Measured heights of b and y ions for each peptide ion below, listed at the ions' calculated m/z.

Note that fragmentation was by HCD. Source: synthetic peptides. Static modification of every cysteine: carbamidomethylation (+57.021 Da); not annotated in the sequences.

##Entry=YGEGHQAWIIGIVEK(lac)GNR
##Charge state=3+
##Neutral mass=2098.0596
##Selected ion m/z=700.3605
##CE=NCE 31
m/z	Relative	Annotation
944.52	100	y8
774.41	83	y6
675.34	73	y5
929.39	51	b8
1042.47	45	b9
346.18	42	y3
743.31	29	b7
1057.60	29	y9
546.30	27	y4
887.49	22	y7
465.20	19	b8^2
175.12	19	y1
1212.58	15	b11
289.16	9	y2
672.27	8	b6
521.74	8	b9^2
606.79	8	b11^2
1155.56	7	b10
544.22	7	b5
387.71	6	y6^2
1170.68	5	y10
338.17	5	y5^2
1325.66	5	b12
221.09	4	b2
444.25	3	y7^2
350.13	2	b3
336.64	1	b6^2
678.89	1	y11^2
472.76	1	y8^2
585.85	1	y10^2
663.34	1	b12^2
968.51	1	y17^2
273.65	1	y4^2

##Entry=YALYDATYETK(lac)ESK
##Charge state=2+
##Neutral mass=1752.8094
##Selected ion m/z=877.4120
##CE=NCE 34
m/z	Relative	Annotation
235.11	100	b2
1243.57	34	y10
1057.50	25	y8
664.35	23	y5
1128.54	22	y9
348.19	20	b3
956.46	19	y7
147.11	17	y1
1406.63	17	y11
793.39	15	y6
563.30	15	y4
234.14	10	y2
363.19	6	y3

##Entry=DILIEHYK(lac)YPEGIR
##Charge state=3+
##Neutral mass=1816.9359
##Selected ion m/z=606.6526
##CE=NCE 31
m/z	Relative	Annotation
175.12	100	y1
345.22	75	y3
229.12	68	b2
571.32	63	y5
617.81	55	y9^2
795.42	55	y12^2
734.38	39	y6
1097.56	35	y8
738.88	25	y11^2
934.50	25	y7
342.20	22	b3
288.20	20	y2
765.88	12	b12^2
884.45	12	b7
584.33	8	b5
1234.62	8	y9
455.29	6	b4
1363.66	4	y10
367.70	1	y6^2
474.27	1	y4
822.42	1	b13^2

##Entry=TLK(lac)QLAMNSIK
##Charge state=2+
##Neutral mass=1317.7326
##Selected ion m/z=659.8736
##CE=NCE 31
m/z	Relative	Annotation
904.49	100	y8
776.43	87	y7
1104.61	58	y9
663.35	56	y6
215.14	44	b2
147.11	42	y1
415.26	31	b3
592.31	30	y5
552.81	29	y9^2
461.27	23	y4
347.23	22	y3
530.28	14	b9^2
260.20	14	y2
543.31	6	b4
656.40	6	b5
609.35	5	y10^2
727.43	3	b6
858.48	3	b7
972.52	1	b8
364.22	1	b6^2
1217.69	1	y10

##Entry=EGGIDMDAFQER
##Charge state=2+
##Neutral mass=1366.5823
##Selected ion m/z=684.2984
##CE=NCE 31
m/z	Relative	Annotation
1011.42	100	y8
650.33	59	y5
896.39	51	y7
765.35	50	y6
175.12	34	y1
244.09	29	b3
579.29	28	y4
432.22	27	y3
357.18	11	b4
187.07	10	b2
304.16	10	y2
1181.53	3	y10
472.20	2	b5
1124.50	2	y9
506.21	2	y8^2
1238.55	1	y11

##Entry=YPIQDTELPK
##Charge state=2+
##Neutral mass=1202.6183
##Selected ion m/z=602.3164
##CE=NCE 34
m/z	Relative	Annotation
244.17	100	y2
830.43	64	y7
520.78	53	y9^2
943.51	50	y8
261.12	32	b2
702.37	32	y6
147.11	27	y1
1040.56	20	y9
357.25	18	y3
847.38	15	b7
587.34	12	y5
960.47	8	b8
617.29	5	b5
502.27	5	b4
374.21	4	b3

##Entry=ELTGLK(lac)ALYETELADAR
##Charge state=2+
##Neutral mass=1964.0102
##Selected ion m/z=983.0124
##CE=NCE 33
m/z	Relative	Annotation
1251.62	100	y11
1067.50	89	y9
246.16	85	y2
1180.58	72	y10
1451.74	54	y12
904.44	38	y8
775.39	30	y7
545.30	15	y5
243.13	15	b2
175.12	14	y1
401.20	14	b4
1621.84	12	y14
361.18	12	y3
432.22	9	y4
514.29	9	b5
674.35	7	y6
1564.82	7	y13
785.44	5	b7
714.40	5	b6
1722.89	5	y15
344.18	4	b3
898.52	2	b8
782.91	1	y13^2

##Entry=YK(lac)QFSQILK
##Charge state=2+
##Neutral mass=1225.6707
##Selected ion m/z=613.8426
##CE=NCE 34
m/z	Relative	Annotation
863.50	100	y7
735.44	75	y6
364.19	68	b2
147.11	61	y1
260.20	51	y2
588.37	30	y5
1063.61	28	y8
492.25	19	b3
373.28	14	y3
532.31	11	y8^2
501.34	8	y4
854.40	5	b6